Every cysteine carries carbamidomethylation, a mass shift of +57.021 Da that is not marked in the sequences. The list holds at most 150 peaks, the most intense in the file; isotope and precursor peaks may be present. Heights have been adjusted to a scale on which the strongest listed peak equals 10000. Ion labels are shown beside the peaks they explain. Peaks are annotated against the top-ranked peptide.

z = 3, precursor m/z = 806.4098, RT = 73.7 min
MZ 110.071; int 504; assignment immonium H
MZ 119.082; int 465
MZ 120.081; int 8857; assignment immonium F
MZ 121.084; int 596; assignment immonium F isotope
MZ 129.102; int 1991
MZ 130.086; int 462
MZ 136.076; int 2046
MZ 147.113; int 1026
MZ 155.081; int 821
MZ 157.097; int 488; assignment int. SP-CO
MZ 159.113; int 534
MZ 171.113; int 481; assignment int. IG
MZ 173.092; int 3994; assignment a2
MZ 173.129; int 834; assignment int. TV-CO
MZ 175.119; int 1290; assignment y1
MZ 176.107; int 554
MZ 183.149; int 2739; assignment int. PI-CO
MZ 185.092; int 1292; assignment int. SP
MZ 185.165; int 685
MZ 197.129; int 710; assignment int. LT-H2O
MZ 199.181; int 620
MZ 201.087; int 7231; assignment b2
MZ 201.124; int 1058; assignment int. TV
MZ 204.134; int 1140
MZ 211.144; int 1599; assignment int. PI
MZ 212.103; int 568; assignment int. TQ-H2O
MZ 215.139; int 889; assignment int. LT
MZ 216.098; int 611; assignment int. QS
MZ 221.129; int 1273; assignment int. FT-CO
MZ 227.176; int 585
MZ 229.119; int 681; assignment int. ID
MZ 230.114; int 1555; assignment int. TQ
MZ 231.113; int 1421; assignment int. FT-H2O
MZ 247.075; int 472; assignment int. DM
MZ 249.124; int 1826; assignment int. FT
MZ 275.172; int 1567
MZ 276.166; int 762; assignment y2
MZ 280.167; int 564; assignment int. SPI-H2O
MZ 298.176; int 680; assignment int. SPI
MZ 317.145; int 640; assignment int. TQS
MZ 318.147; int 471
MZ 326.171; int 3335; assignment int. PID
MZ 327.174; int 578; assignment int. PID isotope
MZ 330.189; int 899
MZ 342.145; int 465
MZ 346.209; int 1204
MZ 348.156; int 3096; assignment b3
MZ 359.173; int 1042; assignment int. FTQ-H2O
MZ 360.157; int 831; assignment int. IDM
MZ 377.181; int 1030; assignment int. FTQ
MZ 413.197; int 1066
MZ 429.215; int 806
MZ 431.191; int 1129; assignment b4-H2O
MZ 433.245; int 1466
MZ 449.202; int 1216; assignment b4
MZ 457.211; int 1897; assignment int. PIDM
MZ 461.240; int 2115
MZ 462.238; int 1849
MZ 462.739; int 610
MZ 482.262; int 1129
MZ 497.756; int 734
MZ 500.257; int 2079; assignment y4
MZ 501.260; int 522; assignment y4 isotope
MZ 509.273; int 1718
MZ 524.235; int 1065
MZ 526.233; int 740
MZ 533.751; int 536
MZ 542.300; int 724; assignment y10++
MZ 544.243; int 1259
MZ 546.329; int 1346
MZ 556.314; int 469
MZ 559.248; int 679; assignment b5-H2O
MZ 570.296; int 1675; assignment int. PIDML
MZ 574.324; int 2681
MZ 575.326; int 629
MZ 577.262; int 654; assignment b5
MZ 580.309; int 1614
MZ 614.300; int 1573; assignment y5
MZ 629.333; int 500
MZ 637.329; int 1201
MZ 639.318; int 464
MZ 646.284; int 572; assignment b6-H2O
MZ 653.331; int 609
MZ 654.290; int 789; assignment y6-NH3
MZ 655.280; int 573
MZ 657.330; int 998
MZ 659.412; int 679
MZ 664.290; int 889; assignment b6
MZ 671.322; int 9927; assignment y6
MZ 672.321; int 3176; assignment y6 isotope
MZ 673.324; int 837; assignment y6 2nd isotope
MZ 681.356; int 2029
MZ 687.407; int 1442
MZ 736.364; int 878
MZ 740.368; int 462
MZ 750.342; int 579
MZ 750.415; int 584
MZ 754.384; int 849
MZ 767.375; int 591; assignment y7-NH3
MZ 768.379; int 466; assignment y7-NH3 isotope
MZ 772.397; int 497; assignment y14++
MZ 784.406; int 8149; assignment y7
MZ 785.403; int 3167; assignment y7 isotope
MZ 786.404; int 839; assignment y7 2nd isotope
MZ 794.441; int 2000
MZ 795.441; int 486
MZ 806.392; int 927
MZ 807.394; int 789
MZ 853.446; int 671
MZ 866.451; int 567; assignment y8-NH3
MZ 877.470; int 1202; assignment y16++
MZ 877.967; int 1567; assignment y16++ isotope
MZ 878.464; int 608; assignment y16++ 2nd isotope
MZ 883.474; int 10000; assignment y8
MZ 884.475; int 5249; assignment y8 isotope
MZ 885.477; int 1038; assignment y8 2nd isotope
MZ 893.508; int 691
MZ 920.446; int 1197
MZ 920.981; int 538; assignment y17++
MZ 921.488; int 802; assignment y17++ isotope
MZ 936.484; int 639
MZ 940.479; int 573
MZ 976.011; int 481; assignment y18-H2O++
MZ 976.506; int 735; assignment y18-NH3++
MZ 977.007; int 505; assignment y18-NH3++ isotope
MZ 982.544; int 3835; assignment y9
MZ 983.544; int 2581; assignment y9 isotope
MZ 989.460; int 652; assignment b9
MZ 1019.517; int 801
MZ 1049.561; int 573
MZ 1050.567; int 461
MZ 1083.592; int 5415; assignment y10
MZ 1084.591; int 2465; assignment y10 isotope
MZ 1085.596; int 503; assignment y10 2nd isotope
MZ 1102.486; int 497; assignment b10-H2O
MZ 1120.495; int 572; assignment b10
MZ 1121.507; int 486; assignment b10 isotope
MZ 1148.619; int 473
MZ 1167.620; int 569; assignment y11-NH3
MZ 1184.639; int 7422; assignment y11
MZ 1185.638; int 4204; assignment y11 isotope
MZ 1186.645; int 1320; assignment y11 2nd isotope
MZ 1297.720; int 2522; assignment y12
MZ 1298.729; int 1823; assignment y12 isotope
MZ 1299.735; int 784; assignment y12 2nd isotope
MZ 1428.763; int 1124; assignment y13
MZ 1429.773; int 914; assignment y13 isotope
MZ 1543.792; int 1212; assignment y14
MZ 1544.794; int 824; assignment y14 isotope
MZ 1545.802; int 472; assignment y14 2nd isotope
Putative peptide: AEFTQSPIDMLTTVVIGNSHTR (very strong, 99%)
Elemental formula: C104H169N29O35S | Theoretical neutral mass: 2416.2057 Da | Precursor error: +0.8 ppm | Intensity explained: 73% | Neutral mass: 2416.208 Da | Specificity: one end was not made by the enzyme

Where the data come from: Peptides were produced with trypsin as the protease. MS2 spectra: HCD, acquired on Orbitrap Exploris 480.